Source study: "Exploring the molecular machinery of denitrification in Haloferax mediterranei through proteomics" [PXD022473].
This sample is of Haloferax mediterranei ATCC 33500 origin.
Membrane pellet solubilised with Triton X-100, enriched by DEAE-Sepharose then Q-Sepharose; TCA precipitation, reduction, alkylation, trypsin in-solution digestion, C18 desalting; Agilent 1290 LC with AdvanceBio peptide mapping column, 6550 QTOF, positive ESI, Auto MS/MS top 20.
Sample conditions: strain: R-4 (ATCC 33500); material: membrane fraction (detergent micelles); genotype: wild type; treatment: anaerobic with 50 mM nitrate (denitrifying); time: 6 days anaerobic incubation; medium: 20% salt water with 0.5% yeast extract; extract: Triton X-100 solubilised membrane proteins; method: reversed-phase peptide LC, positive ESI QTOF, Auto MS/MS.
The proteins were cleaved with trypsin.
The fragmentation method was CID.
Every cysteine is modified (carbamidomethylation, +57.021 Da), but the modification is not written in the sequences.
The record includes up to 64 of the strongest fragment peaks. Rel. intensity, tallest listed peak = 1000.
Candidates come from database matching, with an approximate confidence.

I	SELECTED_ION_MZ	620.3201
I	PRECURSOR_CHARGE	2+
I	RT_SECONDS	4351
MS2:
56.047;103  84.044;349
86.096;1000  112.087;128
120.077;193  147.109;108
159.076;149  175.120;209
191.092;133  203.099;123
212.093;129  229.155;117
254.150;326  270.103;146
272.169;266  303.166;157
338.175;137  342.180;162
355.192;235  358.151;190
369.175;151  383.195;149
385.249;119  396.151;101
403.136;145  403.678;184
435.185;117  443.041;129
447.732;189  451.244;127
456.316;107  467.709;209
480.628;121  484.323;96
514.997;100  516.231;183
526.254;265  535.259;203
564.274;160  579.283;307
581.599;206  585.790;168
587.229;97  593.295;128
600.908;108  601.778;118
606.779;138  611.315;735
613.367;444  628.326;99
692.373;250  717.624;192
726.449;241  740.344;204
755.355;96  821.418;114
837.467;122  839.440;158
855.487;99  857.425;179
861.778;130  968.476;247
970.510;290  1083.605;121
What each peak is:
y1 175.120
y4 579.283
y5 692.373
y6 839.440
y7 968.476
y8^2 535.259
y5-17^2 338.175
y6-18 821.418
y8-18^2 526.254
b3-18 254.150
b4-18 383.195
prec-18^2 611.315
int. GTEF 435.185
immonium E-18 84.044
immonium L/I 86.096
immonium R-17 112.087
Plausible peptides:
1. LGTEFLEFQR (almost certain)
Formula: C57H86N14O17; Calculated monoisotopic mass: 1238.6295 Da; Error: -3.1 ppm; Share of listed intensity explained: 38%; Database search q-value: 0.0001; Protein's organism: Haloferax mediterranei